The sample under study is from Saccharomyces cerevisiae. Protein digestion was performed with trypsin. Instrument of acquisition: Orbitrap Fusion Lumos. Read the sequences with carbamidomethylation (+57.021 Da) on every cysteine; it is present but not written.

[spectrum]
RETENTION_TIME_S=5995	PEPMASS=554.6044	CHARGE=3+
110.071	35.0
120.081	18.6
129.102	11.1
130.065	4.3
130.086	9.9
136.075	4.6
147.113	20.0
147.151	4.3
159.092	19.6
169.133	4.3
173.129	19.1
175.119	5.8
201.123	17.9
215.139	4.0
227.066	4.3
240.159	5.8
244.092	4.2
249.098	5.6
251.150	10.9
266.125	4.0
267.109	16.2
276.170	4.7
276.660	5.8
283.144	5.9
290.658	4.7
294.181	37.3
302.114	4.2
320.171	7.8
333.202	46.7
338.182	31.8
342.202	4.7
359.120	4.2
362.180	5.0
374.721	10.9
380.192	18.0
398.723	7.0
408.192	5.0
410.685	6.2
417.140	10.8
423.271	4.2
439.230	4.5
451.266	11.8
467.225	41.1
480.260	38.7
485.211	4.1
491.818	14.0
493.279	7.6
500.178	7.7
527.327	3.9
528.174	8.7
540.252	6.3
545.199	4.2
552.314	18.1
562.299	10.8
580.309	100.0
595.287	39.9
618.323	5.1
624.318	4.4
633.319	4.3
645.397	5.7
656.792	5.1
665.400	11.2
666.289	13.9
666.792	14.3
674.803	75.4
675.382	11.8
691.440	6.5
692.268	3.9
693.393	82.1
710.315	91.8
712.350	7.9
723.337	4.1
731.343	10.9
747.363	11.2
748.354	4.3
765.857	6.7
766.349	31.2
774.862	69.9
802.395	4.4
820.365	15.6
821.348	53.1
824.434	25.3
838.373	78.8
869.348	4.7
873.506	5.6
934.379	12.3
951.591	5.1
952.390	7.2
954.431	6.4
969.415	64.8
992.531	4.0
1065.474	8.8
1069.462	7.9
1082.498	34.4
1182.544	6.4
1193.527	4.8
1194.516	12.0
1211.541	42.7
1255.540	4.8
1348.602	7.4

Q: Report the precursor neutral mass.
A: Neutral mass = 3 × (m/z − 1.00728) = 1660.791 Da.

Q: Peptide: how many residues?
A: Its length is 13 residues.

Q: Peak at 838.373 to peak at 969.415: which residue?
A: The gap equals 131.042 and corresponds to methionine (M), which has a residue mass of 131.040.

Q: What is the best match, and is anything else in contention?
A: ISIHEIMQDDWFK
Match probability: 99%

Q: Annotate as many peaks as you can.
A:
* 110.071 = imm. H
* 120.081 = imm. F
* 129.102 = y1-H2O
* 130.086 = y1-NH3
* 147.113 = y1
* 159.092 = imm. W
* 173.129 = a2
* 201.123 = b2
* 244.092 = int QD
* 249.098 = int HE-H2O
* 251.150 = int IH
* 267.109 = int HE
* 276.170 = y2-H2O
* 290.658 = b5++
* 294.181 = y2
* 302.114 = int DW
* 320.171 = int SIH-H2O
* 338.182 = int SIH
* 359.120 = int QDD
* 362.180 = int IHE-H2O
* 380.192 = int IHE
* 410.685 = y6-H2O++
* 417.140 = int DDW
* 423.271 = a4
* 451.266 = b4
* 467.225 = int SIHE
* 480.260 = y3
* 485.211 = y7++
* 493.279 = int IHEI
* 545.199 = int QDDW
* 552.314 = a5
* 562.299 = b5-H2O
* 580.309 = b5
* 595.287 = y4
* 665.400 = a6
* 666.289 = y10-NH3++
* 666.792 = y10-NH3++ iso1
* 674.803 = y10++
* 675.382 = b6-H2O
* 693.393 = b6
* 710.315 = y5
* 731.343 = y11++
* 765.857 = y12-H2O++
* 766.349 = y12-NH3++
* 774.862 = y12++
* 820.365 = y6-H2O
* 821.348 = y6-NH3
* 824.434 = b7
* 838.373 = y6
* 952.390 = y7-NH3
* 969.415 = y7
* 1065.474 = y8-NH3
* 1082.498 = y8
* 1182.544 = b10
* 1193.527 = y9-H2O
* 1194.516 = y9-NH3
* 1211.541 = y9
* 1348.602 = y10